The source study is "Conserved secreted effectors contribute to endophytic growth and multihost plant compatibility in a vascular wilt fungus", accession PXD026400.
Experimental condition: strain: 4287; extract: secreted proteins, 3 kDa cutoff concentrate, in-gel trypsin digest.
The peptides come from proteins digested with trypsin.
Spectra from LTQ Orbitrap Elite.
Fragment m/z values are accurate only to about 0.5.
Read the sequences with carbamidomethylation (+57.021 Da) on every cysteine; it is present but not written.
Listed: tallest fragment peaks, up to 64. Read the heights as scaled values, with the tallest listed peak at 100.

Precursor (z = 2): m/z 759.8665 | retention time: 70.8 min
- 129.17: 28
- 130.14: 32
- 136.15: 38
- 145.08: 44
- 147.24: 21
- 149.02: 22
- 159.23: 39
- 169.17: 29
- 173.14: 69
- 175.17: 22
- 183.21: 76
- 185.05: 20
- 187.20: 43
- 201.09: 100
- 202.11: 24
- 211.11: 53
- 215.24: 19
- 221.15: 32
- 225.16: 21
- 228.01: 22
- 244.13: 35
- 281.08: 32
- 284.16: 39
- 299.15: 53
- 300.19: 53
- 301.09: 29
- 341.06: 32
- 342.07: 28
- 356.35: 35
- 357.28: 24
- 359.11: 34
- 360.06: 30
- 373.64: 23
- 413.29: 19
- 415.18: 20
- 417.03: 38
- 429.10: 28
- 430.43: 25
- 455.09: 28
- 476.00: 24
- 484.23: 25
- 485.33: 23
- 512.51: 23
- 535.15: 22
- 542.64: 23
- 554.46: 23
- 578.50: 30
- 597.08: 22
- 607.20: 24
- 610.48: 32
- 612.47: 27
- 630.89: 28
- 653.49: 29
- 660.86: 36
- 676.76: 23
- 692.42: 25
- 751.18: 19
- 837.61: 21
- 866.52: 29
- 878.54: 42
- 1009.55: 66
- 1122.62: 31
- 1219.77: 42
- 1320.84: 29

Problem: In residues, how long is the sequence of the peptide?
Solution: Peptide length = 13 residues.

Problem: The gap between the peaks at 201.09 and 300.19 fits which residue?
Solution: The gap is 99.10, which matches valine (V), residue mass 99.07.

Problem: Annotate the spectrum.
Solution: y1-H2O = 129.17, y1 = 147.24, Imm-W = 159.23, a2 = 173.14, b2-H2O = 183.21, b2 = 201.09, b3 = 300.19, y5 = 578.50, y10 2+ = 610.48, y6 = 692.42, p-H2O 2+ = 751.18, y7 = 878.54, y8 = 1009.55, y9 = 1122.62, y10 = 1219.77

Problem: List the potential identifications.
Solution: AEVPLMWNTDNTK
How sure: very high

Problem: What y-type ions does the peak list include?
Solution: y1, y5, y6, y7, y8, y9 and y10.

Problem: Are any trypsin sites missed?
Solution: Zero missed sites.

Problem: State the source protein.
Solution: Pyrroloquinoline quinone-dependent pyranose dehydrogenase beta-propeller domain-containing protein (FOXG_13063, A0A0J9VTP9), residues 380 to 392.